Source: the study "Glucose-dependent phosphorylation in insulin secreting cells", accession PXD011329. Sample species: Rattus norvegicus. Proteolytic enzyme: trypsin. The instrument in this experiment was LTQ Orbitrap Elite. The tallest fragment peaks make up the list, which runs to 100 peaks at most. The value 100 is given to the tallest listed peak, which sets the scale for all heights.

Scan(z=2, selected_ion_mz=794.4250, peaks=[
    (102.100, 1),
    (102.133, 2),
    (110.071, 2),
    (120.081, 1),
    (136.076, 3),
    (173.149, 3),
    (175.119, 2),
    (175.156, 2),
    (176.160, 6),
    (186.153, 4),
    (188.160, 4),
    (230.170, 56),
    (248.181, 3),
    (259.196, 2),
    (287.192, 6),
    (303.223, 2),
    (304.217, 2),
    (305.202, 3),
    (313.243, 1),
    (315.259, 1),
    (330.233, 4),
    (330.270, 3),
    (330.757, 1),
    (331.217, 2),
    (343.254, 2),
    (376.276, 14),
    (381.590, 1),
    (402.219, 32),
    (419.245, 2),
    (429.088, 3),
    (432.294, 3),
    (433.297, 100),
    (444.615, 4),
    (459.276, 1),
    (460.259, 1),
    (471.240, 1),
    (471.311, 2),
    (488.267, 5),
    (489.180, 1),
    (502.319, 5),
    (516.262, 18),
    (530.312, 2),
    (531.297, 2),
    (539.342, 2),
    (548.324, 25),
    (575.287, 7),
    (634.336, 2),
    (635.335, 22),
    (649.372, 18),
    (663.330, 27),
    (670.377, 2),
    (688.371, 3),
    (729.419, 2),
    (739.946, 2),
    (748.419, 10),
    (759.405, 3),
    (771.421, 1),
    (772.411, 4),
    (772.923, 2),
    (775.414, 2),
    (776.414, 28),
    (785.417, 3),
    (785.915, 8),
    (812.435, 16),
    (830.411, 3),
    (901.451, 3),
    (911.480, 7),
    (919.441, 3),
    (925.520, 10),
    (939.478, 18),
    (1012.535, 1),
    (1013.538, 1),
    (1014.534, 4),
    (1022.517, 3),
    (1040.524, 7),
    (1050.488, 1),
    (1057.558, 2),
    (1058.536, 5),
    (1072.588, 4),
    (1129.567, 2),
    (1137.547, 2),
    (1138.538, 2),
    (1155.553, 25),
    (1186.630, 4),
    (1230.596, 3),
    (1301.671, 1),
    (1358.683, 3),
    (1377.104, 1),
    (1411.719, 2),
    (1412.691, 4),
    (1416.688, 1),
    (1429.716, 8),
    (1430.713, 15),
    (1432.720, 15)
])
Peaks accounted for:
120.081,immonium F
136.076,immonium Y
230.170,cleaved tag
259.196,a1
287.192,b1
376.276,y1
402.219,b2
433.297,y2
488.267,a3
516.262,b3
530.312,y3-H2O
531.297,y3-NH3
548.324,y3
635.335,a4
649.372,y4
663.330,b4
748.419,a5
776.414,b5
785.417,precursor-H2O 2+
785.915,precursor-NH3 2+
812.435,y5
911.480,a6
925.520,y6
939.478,b6
1012.535,a7
1013.538,a7 M+1
1022.517,b7-H2O
1040.524,b7
1072.588,y7
1137.547,b8-H2O
1155.553,b8
1186.630,y8
Shortlist:
1. (tmt)-GDNFLYTN(deam)GK(tmt) (99%)
PTMs: a TMT 6/10/11-plex tag on the N-terminus, deamidation on N8 and a TMT 6/10/11-plex tag on K10
Bonds covered: 9 of 9
Neutral mass: 1586.835 Da